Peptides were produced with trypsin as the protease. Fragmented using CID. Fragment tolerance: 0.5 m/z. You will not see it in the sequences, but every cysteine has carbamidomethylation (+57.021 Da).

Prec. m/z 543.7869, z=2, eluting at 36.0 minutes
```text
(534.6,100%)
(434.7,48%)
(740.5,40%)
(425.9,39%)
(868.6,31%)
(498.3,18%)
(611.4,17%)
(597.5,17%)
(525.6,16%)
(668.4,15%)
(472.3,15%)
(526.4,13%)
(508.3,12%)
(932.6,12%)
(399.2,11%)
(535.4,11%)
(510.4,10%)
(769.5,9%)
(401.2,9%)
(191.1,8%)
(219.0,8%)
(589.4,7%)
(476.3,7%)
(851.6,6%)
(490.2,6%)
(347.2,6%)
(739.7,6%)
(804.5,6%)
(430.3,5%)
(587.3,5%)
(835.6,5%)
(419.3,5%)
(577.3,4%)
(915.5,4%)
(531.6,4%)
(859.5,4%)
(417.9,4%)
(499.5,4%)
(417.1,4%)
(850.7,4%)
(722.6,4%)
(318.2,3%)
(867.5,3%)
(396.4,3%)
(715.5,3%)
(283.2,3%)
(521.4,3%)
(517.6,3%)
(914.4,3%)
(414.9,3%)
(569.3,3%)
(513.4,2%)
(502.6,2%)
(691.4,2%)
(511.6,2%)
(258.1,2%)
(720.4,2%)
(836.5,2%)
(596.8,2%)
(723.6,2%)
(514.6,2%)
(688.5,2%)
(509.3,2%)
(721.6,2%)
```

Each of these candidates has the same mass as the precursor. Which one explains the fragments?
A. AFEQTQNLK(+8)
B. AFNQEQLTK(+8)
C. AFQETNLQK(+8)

Pick C, AFQETNLQK(+8). Matching the b and y ions to the spectrum gives 10 for A, 5 for B and 15 for C.

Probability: 99%
Peak identities:
mz,ion
534.6,precursor-H2O++
434.7,y7++
740.5,y6
425.9,y7-H2O++
868.6,y7
611.4,y5
508.3,y8++
932.6,b8
510.4,y4
476.3,b4
851.6,y7-NH3
347.2,b3
804.5,b7
577.3,b5
915.5,b8-NH3
722.6,y6-H2O
396.4,y3
283.2,y2
691.4,b6